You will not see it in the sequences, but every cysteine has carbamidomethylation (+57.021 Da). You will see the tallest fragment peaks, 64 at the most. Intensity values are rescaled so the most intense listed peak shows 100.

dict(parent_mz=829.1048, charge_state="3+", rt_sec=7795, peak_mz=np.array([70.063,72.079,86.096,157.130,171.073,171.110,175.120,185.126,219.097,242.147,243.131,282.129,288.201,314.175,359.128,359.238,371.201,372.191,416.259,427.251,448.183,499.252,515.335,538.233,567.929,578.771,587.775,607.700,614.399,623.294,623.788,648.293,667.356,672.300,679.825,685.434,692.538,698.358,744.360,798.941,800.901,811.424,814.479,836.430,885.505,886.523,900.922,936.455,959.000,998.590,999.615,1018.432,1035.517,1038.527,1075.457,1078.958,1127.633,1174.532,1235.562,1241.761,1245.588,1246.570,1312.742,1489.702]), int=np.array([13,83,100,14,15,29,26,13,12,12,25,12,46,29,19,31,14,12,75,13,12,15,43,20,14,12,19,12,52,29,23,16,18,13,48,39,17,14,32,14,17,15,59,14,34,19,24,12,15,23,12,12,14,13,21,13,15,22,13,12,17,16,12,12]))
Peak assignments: y1 +R (175.120); y2 +L (288.201); y3 +A (359.238); y4 +G (416.259); y5 +V (515.335); y6 +V (614.399); y7 +A (685.434); y8 +E (814.479); y9 +A (885.505); y10 +I (998.590); y11 +E (1127.633); y16++ (798.941); b2 +LG (171.110); b3 +A (242.147); b10 (1018.432); b11 +G (1075.457); b12 +V (1174.532); b13 +A (1245.588); b7-H2O (672.300); internal AI-CO (157.130); internal AI (185.126); internal IE (243.131); internal AIEI (427.251); V immonium (72.079); L/I immonium (86.096)
Best candidate: LGASTMEAQEGVAIEIAEAVVGALR
Est. probability: 99%
PTMs: none
Formula: C106H181N29O37S
Precursor error: +1.3 ppm
Explained intensity: 56%
Bonds covered: 18 of 24
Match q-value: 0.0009
Source protein: D-3-phosphoglycerate dehydrogenase (L484_027470, W9RY65)
Location: 157-181
Measured neutral mass: 2484.293 Da
Cleavage: one end was not made by the enzyme

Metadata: Sample species: Morus alba. Sample conditions: material: suspension culture cells; extract: total protein, phenol extraction, tryptic digest. The proteins underwent trypsin digestion. MS/MS on 6550 iFunnel Q-TOF LC/MS, fragmentation by CID.